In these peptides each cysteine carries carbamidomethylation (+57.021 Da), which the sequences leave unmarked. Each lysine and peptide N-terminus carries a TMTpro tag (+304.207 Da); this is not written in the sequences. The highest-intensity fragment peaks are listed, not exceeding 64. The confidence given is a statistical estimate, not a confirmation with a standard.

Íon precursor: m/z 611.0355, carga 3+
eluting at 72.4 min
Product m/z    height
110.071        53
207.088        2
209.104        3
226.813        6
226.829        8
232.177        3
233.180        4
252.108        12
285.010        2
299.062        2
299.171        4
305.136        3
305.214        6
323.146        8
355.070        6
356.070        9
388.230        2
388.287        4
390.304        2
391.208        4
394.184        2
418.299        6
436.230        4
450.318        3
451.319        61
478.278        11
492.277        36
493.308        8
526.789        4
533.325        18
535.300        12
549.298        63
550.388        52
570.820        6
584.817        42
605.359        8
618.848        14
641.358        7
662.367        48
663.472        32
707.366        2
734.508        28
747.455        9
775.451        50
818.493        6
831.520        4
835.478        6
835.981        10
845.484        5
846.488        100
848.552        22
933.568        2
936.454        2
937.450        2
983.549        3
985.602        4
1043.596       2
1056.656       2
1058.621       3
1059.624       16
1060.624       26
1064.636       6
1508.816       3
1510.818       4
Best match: LDELAHNALVK, 0.99
Molecular formula: C70[13C]14H141N17[15N]4O23
Calculated mass: 1830.0860 Da
Matched intensity: 78%
Bond coverage: 10 of 10
Precursor neutral mass: 1830.085 Da
Annotation: 451.319 is y1 | 550.388 is y2 | 663.472 is y3 | 734.508 is y4 | 848.552 is y5 | 985.602 is y6 | 493.308 is y6^2 | 1056.656 is y7 | 418.299 is b1 | 533.325 is b2 | 662.367 is b3 | 775.451 is b4 | 846.488 is b5 | 983.549 is b6 | 492.277 is b6^2 | 549.298 is b7^2 | 584.817 is b8^2 | 641.358 is b9^2 | 831.520 is y5-NH3 | 390.304 is a1 | 747.455 is a4 | 818.493 is a5 | 605.359 is prec-NH3^3 | 209.104 is AH internal | 252.108 is HN internal | 299.171 is NAL internal | 323.146 is AHN internal | 394.184 is AHNA internal | 436.230 is LAHN internal | 110.071 is immonium H | 305.214 is cleaved tag

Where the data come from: Protein digestion was performed with trypsin. The measurements were made on Orbitrap Fusion Lumos.